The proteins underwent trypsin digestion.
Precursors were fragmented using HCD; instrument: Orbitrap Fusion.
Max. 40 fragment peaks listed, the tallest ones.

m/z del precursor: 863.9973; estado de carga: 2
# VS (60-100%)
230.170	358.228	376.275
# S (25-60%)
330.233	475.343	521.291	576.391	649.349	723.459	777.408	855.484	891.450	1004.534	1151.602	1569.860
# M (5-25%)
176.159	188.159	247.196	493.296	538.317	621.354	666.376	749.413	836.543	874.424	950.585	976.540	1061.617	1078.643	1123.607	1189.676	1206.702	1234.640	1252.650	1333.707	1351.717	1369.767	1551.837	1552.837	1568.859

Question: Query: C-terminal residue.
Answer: Lysine (K)

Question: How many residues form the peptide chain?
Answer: Residues: 10.

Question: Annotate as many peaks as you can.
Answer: 230.17 (intact tag), 330.23 (a(1)), 358.23 (b(1)), 376.28 (y(1)), 475.34 (y(2)), 493.30 (a(2)), 521.29 (b(2)), 576.39 (y(3)), 621.35 (a(3)), 649.35 (b(3)), 723.46 (y(4)), 749.41 (a(4)), 777.41 (b(4)), 836.54 (y(5)), 855.48 (precursor-NH3++), 874.42 (b(5)-NH3), 891.45 (b(5)), 950.59 (y(6)), 976.54 (a(6)), 1004.53 (b(6)), 1061.62 (y(7)-NH3), 1078.64 (y(7)), 1123.61 (a(7)), 1151.60 (b(7)), 1189.68 (y(8)-NH3), 1206.70 (y(8)), 1234.64 (b(8)-H2O), 1252.65 (b(8)), 1333.71 (b(9)-H2O), 1351.72 (b(9)), 1369.77 (y(9))

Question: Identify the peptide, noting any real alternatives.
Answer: (tmt)-QYQQNLFTVK(tmt)
Confidence in the match: 99%

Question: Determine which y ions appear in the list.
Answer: y1, y2, y3, y4, y5, y6, y7, y8 and y9.

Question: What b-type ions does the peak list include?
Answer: b1, b2, b3, b4, b5, b6, b7, b8 and b9.

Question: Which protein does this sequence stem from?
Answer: Proton-coupled zinc antiporter SLC30A9, mitochondrial (ZnT49B, A1Z936), residues 287 to 296.

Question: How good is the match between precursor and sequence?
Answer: m/z (calc) = 863.9983; error = -1.1 ppm.